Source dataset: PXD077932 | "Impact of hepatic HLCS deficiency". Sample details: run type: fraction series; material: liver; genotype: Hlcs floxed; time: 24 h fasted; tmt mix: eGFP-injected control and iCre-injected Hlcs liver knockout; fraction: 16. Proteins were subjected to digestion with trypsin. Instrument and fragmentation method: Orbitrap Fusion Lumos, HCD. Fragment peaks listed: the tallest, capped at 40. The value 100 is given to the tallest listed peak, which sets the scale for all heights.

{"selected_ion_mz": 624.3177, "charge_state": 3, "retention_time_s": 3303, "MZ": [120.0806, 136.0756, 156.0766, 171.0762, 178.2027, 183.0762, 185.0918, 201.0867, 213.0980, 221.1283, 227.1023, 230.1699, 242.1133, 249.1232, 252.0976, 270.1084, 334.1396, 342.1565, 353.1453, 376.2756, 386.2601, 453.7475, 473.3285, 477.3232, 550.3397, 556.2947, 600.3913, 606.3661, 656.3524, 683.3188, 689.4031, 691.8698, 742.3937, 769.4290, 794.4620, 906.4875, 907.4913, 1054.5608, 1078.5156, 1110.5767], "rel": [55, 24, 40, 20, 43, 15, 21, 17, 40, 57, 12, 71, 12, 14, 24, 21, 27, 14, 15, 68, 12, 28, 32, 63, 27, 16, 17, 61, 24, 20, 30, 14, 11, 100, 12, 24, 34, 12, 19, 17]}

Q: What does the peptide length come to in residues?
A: Number of residues: 15.

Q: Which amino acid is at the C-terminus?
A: Lysine, K.

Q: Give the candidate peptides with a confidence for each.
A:
- (ac)-ASSTTASLGFHYETK(tmt) [high, 99%]

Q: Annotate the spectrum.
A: 376.2756 = y1 +K(tmt), 477.3232 = y2 +T, 606.3661 = y3 +E, 769.4290 = y4 +Y, 906.4875 = y5 +H, 453.7475 = y5²⁺, 1110.5767 = y7 +GF, 201.0867 = b2 +(ac)-AS, 183.0762 = b2-H2O, 270.1084 = b3-H2O, 342.1565 = internal GFH, 120.0806 = imm. F, 136.0756 = imm. Y, 230.1699 = whole tag

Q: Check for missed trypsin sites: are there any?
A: Missed cleavages: none.

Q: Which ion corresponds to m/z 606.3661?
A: m/z 606.3661 is y3: the last 3 residues (ETK), charge 1+.

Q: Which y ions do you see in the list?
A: y1, y2, y3, y4, y5 and y7.